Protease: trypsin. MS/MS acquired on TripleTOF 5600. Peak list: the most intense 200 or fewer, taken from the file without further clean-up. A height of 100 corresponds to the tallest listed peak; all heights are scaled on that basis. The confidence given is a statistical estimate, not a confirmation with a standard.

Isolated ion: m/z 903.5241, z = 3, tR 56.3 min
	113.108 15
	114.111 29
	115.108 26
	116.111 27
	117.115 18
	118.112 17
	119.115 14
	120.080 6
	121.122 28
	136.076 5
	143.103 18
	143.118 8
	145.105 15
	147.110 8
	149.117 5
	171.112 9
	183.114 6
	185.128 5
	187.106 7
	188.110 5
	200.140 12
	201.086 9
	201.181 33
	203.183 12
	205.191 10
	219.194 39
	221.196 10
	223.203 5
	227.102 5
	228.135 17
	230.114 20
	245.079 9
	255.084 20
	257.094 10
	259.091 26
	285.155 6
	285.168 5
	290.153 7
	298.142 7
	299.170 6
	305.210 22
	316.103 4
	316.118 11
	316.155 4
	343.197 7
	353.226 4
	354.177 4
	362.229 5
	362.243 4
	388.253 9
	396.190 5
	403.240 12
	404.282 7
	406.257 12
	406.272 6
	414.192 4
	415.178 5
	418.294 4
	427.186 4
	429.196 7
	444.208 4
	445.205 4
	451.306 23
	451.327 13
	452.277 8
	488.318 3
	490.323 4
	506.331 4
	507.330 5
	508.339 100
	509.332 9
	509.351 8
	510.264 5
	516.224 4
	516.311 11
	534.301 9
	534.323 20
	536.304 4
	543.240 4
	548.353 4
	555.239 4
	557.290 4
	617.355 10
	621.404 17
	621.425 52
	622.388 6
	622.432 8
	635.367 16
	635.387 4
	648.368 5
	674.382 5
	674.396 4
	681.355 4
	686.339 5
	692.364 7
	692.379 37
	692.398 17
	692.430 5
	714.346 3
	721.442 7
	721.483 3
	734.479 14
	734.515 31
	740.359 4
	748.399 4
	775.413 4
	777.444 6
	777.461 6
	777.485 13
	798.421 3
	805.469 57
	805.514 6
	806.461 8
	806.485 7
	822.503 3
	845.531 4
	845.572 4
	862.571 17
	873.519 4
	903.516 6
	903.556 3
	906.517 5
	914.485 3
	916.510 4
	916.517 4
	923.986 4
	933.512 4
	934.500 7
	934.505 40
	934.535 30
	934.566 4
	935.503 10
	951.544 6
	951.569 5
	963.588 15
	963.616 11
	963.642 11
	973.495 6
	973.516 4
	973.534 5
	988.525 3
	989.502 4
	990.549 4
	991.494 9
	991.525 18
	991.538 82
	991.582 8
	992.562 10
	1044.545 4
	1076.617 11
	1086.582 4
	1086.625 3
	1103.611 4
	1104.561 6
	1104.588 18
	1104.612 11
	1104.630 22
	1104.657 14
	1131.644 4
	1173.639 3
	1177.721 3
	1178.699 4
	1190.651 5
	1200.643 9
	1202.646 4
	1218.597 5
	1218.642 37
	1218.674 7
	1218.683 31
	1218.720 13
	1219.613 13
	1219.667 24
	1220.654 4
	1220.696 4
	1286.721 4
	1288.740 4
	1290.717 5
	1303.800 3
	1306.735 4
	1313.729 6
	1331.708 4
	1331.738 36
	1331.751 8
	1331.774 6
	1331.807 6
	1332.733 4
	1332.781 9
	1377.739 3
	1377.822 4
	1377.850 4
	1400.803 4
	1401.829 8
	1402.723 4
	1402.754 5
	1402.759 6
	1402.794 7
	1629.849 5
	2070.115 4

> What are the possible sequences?
[iTRAQ8plex]-TQTGIEGLNIAEDVTQLIGK[iTRAQ8plex], secure, 99%

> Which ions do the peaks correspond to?
y1 451.327
y2 508.339
y3 621.425
y4 734.515
y5 862.571
y6 963.616
y8 1177.721
y9 1306.735
b1 406.257
b2 534.323
b3 635.367
b4 692.379
b5 805.469
b6 934.505
b7 991.538
b8 1104.612
b9 1218.674
b10 1331.751
b11 1402.794
y5-NH3 845.531
y9-H2O 1288.740
b2-H2O 516.311
b3-H2O 617.355
b4-H2O 674.382
b6-H2O 916.510
b7-H2O 973.534
b8-H2O 1086.625
b9-H2O 1200.643
b10-H2O 1313.729
b13-NH3 1629.849
b17-H2O 2070.115
a2 506.331
a6 906.517
parent^3 903.516
internal GLN 285.155
internal NIA 299.170
internal TQL 343.197
internal IAED 429.196
internal DVTQ 444.208
reporter ion 113.108
reporter ion 114.111
reporter ion 115.108
reporter ion 116.111
reporter ion 117.115
reporter ion 118.112
reporter ion 119.115
reporter ion 121.122
y3 13C 622.432
b6 13C 935.503